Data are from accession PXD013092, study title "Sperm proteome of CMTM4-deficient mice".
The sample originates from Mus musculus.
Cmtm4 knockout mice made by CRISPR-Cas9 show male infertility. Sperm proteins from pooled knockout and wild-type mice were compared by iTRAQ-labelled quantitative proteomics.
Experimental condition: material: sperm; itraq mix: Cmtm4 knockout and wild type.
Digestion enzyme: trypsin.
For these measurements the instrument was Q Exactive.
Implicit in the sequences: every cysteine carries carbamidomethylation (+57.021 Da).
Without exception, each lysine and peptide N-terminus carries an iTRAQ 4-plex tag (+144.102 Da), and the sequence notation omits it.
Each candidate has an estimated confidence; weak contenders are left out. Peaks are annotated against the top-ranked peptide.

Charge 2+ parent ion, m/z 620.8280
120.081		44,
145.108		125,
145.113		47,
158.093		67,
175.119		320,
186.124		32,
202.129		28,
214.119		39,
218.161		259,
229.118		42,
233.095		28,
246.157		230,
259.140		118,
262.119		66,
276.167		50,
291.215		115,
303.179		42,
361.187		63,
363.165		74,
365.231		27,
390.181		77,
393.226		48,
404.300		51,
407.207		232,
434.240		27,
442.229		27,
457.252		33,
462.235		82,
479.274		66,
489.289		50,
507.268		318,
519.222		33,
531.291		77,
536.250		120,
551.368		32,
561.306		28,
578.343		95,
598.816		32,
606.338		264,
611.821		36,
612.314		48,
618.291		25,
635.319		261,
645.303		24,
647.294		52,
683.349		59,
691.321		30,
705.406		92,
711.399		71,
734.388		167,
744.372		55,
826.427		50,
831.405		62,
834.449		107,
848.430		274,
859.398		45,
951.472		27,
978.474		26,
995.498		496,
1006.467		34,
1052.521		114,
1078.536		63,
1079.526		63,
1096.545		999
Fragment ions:
* 175.119 = y1+ +R
* 276.167 = y2+ +T
* 407.207 = y3+ +M
* 536.250 = y4+ +E
* 635.319 = y5+ +V
* 734.388 = y6+ +V
* 848.430 = y7+ +N
* 995.498 = y8+ +F
* 246.157 = b1+ +T
* 393.226 = b2+ +F
* 507.268 = b3+ +N
* 606.338 = b4+ +V
* 705.406 = b5+ +V
* 834.449 = b6+ +E
* 158.093 = y1-NH3+
* 259.140 = y2-NH3+
* 390.181 = y3-NH3+
* 519.222 = y4-NH3+
* 618.291 = y5-NH3+
* 831.405 = y7-NH3+
* 978.474 = y8-NH3+
* 218.161 = a1+
* 365.231 = a2+
* 479.274 = a3+
* 578.343 = a4+
* 611.821 = prec-H2O++
* 612.314 = prec-NH3++
* 186.124 = int NV-CO
* 214.119 = int NV
* 229.118 = int VE
* 233.095 = int MT
* 262.119 = int FN
* 361.187 = int FNV
* 442.229 = int NVVE
* 120.081 = immonium F
* 145.108 = whole tag
Peptide: TFNVVEMTR
Probability correct: 99%
Not ruled out: none found
Chemical formula: C51[13C]3H89N14[15N]O16S
Monoisotopic mass: 1239.6403 Da
Mass error: +0.9 ppm
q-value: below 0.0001
Protein match: Epiglycanin (Muc21, D9N008)
Precursor neutral mass: 1239.641 Da
Residues whose order the peaks leave open: none